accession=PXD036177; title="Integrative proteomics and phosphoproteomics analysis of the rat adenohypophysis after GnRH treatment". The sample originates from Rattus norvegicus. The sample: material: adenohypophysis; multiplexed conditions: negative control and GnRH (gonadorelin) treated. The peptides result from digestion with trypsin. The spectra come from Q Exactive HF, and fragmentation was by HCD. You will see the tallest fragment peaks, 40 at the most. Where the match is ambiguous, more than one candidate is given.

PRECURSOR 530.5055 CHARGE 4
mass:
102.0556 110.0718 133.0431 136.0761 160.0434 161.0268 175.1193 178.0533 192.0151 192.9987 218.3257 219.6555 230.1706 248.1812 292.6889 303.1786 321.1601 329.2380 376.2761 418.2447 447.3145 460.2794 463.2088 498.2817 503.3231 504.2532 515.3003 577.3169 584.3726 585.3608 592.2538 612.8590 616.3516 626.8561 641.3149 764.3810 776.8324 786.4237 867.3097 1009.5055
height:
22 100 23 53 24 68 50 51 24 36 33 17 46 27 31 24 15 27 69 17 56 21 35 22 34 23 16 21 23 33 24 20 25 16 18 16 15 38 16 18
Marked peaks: 175.1193 y1 +R | 303.1786 y3 +GA | 463.2088 y4 +C[Carbamidomethyl] | 592.2538 y5 +E | 867.3097 y7 +C[Carbamidomethyl]D | 776.8324 y13++ | 329.2380 b1 +[TMT6plex]-V | 577.3169 b8++ | 626.8561 b9++ +V | 418.2447 b9+++ | 764.3810 b11++ +C[Carbamidomethyl]D | 102.0556 imm(E) | 110.0718 imm(H) | 133.0431 imm(C(cam)) | 230.1706 cleaved tag
ID: [TMT6plex]-VHTGERPFVC[Carbamidomethyl]DEC[Carbamidomethyl]GAR (99%)
Modified residues: a TMT 6/10/11-plex tag on the N-terminus, carbamidomethylation on C10 and carbamidomethylation on C13
Molecular formula: C85[13C]4H140N27[15N]O28S2
Monoisotopic mass: 2117.9938 Da
Explained intensity: 36%
Species: Rattus norvegicus
Neutral mass: 2117.993 Da
Residues whose order the peaks leave open: H2-T3, G4-F8, C10-D11, G14-A15